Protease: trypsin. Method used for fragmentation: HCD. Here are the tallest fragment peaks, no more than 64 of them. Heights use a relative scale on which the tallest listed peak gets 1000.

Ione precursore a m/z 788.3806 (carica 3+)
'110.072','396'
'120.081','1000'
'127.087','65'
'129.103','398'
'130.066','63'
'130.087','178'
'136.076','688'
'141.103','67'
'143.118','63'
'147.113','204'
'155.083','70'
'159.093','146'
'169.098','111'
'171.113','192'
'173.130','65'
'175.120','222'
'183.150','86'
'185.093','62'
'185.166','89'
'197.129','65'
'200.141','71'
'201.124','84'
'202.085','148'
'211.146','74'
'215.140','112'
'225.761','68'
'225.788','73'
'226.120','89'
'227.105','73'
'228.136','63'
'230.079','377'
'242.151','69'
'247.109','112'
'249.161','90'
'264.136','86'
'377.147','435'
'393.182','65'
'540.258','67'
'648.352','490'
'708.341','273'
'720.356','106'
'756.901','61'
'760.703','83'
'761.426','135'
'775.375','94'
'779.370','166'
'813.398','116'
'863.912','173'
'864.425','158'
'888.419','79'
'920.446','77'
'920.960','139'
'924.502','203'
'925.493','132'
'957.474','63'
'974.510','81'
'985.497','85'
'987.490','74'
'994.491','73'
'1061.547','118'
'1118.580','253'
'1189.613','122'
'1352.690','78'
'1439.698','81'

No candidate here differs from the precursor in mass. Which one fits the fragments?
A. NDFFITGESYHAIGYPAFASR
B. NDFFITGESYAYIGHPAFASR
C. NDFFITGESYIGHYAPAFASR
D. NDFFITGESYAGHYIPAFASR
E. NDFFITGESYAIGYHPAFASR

Answer: D, NDFFITGESYAGHYIPAFASR. Looking at matched b and y ions, we get 11 for A, 12 for B, 11 for C, 15 for D and 12 for E.

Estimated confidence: 0.90
Ion assignments: imm. H (110.072) | imm. F (120.081) | imm. Y (136.076) | internal-PA-CO (141.103) | internal-PA (169.098) | y1 (175.120) | internal-IP-CO (183.150) | internal-IT-H2O (197.129) | a2 (202.085) | internal-IP (211.146) | internal-IT (215.140) | b2 (230.079) | b3 (377.147) | y6 (648.352) | y13++ (720.356) | y7 (761.426) | y15++ (813.398) | y16++ (863.912) | y17++ (920.446) | y8 (924.502) | y9 (1061.547) | y10 (1118.580) | y11 (1189.613) | y12 (1352.690) | y13 (1439.698)